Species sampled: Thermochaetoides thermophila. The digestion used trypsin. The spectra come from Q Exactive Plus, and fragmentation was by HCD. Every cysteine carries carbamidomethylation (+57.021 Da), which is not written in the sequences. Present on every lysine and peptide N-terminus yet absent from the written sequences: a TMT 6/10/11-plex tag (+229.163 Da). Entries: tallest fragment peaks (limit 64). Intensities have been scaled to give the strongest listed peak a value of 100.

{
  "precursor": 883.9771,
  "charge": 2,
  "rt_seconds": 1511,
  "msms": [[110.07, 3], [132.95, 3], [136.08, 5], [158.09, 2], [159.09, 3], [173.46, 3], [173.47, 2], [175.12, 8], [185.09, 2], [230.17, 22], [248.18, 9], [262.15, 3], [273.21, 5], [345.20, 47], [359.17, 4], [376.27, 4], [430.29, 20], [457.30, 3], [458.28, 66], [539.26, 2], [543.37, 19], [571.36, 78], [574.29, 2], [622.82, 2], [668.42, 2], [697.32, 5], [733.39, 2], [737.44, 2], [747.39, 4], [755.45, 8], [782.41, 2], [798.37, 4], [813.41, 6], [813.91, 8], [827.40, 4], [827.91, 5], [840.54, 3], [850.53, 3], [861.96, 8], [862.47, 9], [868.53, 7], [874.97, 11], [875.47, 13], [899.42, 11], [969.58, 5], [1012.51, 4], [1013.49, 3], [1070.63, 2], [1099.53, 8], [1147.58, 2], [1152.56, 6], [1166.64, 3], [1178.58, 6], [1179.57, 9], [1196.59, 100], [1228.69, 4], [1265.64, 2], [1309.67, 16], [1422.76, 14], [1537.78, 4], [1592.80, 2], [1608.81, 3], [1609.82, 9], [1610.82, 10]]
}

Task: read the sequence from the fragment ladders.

A neutral mass of 1765.940 Da follows from the precursor at m/z 883.9771 with charge 2+.

y ladder (C-terminus first), start = water + proton (19.018):
y1 175.12: +156.10 = R
y2 262.15: +87.03 = S
y4 539.26: +277.11 = a mass that would fit N + Y
y6 697.32: +158.06 = a mass that would fit A + S, or G + T
y7 798.37: +101.05 = T
y8 899.42: +101.05 = T
y9 1012.51: +113.09 = L/I
y10 1099.53: +87.02 = S
y11 1196.59: +97.06 = P
y12 1309.67: +113.08 = L/I
y13 1422.76: +113.09 = L/I
How far from the last y ion to MH+? 344.19 = D with the terminal +229.16

b ladder (N-terminus first), start = proton (1.007):
b1 345.20: +344.19 = D with the terminal +229.16
b2 458.28: +113.08 = L/I
b3 571.36: +113.08 = L/I
b4 668.42: +97.06 = P
b5 755.45: +87.03 = S
b6 868.53: +113.08 = L/I
b7 969.58: +101.05 = T
b8 1070.63: +101.05 = T
b10 1228.69: +158.06 = a mass that would fit A + S, or G + T

Partial sequence: DLLPSLTT(158.06 Da)(277.11 Da)SR. Read L as L or I.

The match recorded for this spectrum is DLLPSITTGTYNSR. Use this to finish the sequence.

- GT: calculated 158.069, observed 158.06
- YN: calculated 277.106, observed 277.11
Its calculated mass is 1765.941 Da, and the precursor gives 1765.940.

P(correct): 99%
Assigned peaks:
175.12 y_1
262.15 y_2
539.26 y_4
697.32 y_6
798.37 y_7
899.42 y_8
1012.51 y_9
1099.53 y_10
1196.59 y_11
1309.67 y_12
1422.76 y_13
345.20 b_1
458.28 b_2
571.36 b_3
668.42 b_4
755.45 b_5
868.53 b_6
969.58 b_7
1070.63 b_8
1228.69 b_10
158.09 y_1-NH3
359.17 y_3-NH3
1178.58 y_11-H2O
1179.57 y_11-NH3
737.44 b_5-H2O
850.53 b_6-H2O
430.29 a_2
543.37 a_3
840.54 a_6
874.97 parent-H2O²⁺
185.09 internal PS
136.08 immonium Y
230.17 whole tag
875.47 parent-H2O²⁺+i